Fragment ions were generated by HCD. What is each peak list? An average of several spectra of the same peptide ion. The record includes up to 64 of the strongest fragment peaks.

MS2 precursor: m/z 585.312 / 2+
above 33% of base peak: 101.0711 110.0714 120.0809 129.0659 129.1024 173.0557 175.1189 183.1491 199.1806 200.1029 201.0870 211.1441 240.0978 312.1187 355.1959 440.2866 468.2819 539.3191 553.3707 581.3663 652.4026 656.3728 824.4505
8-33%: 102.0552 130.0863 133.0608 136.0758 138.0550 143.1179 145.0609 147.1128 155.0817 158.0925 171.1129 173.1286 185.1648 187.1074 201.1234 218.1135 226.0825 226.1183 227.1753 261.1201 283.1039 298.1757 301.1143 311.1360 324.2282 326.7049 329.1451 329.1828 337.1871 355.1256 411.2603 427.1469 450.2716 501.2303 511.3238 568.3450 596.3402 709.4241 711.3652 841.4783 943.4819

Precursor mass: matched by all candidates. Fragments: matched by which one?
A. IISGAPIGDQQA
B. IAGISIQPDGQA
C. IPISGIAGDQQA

IPISGIAGDQQA, option C. Matches among the b and y ions: 7 for A, 1 for B and 9 for C.

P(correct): 99%
Fragment annotation: 101.0711 is immonium Q, 183.1491 is a2, 200.1029 is y2-H2O, 201.0870 is y2-NH3, 211.1441 is b2, 218.1135 is y2, 298.1757 is internal PIS, 301.1143 is internal GDQ, 324.2282 is b3, 329.1451 is y3-NH3, 329.1828 is internal SGIA, 355.1959 is internal PISG, 411.2603 is b4, 440.2866 is a5, 450.2716 is b5-H2O, 468.2819 is b5, 539.3191 is internal PISGIA, 553.3707 is a6, 581.3663 is b6, 652.4026 is b7, 709.4241 is b8, 824.4505 is b9